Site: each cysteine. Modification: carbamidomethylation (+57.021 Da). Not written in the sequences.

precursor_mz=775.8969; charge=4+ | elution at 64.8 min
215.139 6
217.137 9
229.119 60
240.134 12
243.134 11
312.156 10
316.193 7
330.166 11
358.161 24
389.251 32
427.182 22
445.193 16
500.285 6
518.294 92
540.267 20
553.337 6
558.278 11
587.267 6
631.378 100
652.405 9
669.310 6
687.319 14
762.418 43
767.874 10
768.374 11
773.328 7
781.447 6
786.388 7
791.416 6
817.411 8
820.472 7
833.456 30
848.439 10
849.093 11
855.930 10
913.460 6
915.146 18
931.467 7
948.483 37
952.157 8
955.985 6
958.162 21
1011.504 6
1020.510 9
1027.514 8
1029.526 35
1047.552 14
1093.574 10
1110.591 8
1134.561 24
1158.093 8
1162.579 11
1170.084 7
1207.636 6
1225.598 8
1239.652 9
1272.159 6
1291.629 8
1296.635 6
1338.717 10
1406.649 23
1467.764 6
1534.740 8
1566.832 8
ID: DLESIEVEKPVVEVKDEDVDAMLETLR, 0.99
PTMs: none | Calculated mass: 3099.5533 Da | Error: +1.7 ppm | Explained intensity: 85% | From protein: Trigger factor (tig, Q7N0L2) | Taxon: Photorhabdus laumondii | Order not shown by the fragments: D1-L2, P10-V11, T25-R27
Assigned peaks:
m/z 389.251: y3
m/z 518.294: y4
m/z 631.378: y5
m/z 316.193: y5++
m/z 762.418: y6
m/z 833.456: y7
m/z 948.483: y8
m/z 1047.552: y9
m/z 1162.579: y10
m/z 1291.629: y11
m/z 1406.649: y12
m/z 1534.740: y13
m/z 767.874: y13++
m/z 817.411: y14++
m/z 931.467: y16++
m/z 1029.526: y18++
m/z 1093.574: y19++
m/z 1158.093: y20++
m/z 1207.636: y21++
m/z 1272.159: y22++
m/z 848.439: y22+++
m/z 915.146: y24+++
m/z 958.162: y25+++
m/z 229.119: b2
m/z 358.161: b3
m/z 445.193: b4
m/z 558.278: b5
m/z 687.319: b6
m/z 786.388: b7
m/z 1239.652: b11
m/z 1338.717: b12
m/z 1467.764: b13
m/z 1566.832: b14
m/z 1027.514: b18++
m/z 1134.561: b20++
m/z 1170.084: b21++
m/z 500.285: y4-H2O
m/z 427.182: b4-H2O
m/z 540.267: b5-H2O
m/z 669.310: b6-H2O
m/z 768.374: b7-H2O
m/z 330.166: a3
m/z 215.139: int TL
m/z 243.134: int LE
m/z 652.405: int PVVEVK

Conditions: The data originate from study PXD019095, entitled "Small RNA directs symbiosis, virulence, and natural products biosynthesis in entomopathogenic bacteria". Biological source: Photorhabdus laumondii. The peptides result from digestion with trypsin. Acquired on Q Exactive.